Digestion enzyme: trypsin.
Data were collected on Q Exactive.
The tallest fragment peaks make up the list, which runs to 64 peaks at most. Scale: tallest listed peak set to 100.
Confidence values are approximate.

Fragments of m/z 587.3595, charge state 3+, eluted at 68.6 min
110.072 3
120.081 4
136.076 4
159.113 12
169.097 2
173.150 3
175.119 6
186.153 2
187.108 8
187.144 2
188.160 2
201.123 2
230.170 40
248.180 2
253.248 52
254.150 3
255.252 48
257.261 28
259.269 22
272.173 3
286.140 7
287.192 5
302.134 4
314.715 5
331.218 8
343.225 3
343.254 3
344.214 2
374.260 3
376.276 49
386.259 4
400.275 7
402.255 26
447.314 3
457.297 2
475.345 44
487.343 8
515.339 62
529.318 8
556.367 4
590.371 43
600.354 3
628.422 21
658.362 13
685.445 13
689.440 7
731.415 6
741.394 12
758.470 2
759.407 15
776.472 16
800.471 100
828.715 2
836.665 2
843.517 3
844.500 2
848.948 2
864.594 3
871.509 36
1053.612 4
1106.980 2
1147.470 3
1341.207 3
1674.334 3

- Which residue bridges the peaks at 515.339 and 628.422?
  The gap equals 113.083 and corresponds to leucine or isoleucine (L/I), which has a residue mass of 113.084.

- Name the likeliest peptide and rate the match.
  {"[+229.1629]-TALLGDAISVDVK[+229.1629]": 0.99}

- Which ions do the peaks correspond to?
  159.113: internal SV-CO | 169.097: internal SV-H2O | 187.108: internal SV | 201.123: internal IS | 230.170: intact tag | 286.140: internal LGD | 302.134: internal SVD | 331.218: b1 | 374.260: a2 | 376.276: y1 | 402.255: b2 | 475.345: y2 | 487.343: a3 | 515.339: b3 | 590.371: y3 | 628.422: b4 | 685.445: b5 | 689.440: y4 | 776.472: y5 | 800.471: b6 | 843.517: a7 | 871.509: b7 | 1053.612: b9-H2O

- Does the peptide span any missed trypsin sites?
  Count: 0.

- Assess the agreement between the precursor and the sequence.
  m/z (calc) = 587.3572; error = +4.0 ppm.

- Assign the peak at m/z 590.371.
  m/z 590.371 represents y3, namely the last 3 residues (DVK), charge 1+.